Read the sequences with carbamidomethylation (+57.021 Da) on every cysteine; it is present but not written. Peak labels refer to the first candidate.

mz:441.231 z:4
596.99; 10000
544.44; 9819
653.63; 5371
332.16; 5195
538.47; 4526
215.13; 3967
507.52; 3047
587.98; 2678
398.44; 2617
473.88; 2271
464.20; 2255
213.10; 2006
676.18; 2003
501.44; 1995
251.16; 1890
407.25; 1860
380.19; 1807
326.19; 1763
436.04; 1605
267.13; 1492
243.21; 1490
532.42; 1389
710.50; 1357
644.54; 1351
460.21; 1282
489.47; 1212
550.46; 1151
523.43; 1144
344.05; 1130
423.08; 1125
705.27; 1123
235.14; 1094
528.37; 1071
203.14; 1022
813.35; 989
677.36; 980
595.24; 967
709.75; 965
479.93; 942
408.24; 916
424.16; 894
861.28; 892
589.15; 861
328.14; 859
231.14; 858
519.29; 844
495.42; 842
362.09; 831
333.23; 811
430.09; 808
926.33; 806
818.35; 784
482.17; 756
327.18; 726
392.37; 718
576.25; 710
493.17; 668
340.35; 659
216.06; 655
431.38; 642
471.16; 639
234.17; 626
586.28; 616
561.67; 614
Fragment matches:
a2: 215.13
y2: 235.14
b2: 243.21
b3-H2O: 326.19
y3: 332.16
b3: 344.05
y7²⁺: 407.25
y4: 460.21
y8²⁺: 464.20
y13³⁺: 507.52
y9²⁺: 528.37
y10²⁺: 596.99
y11²⁺: 653.63
y6: 676.18
y6 13C: 677.36
y12²⁺: 709.75
y7: 813.35
b7-H2O: 818.35
y8: 926.33
Proposed peptides:
  IETLIHELHSEKPSE: 99%
Modifications: none | Calculated mass: 1760.8945 Da | Matched intensity: 42% | Backbone bonds with an ion: 11 of 14 | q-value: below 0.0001 | Protein match: Ribosome-binding factor A (rbfA, P32731) | Order taken from the database: I1-E2, S10-E11, S14-E15

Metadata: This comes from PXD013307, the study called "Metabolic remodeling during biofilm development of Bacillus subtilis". Biological source: Bacillus subtilis subsp. subtilis NCIB 3610 = ATCC 6051 = DSM 10. Recorded for this sample: strain: NCIB 3610; material: pellicle biofilm cells; time: 32 h. Digestion: trypsin. Ion dissociation was performed by HCD. Fragment m/z values are accurate only to about 0.5.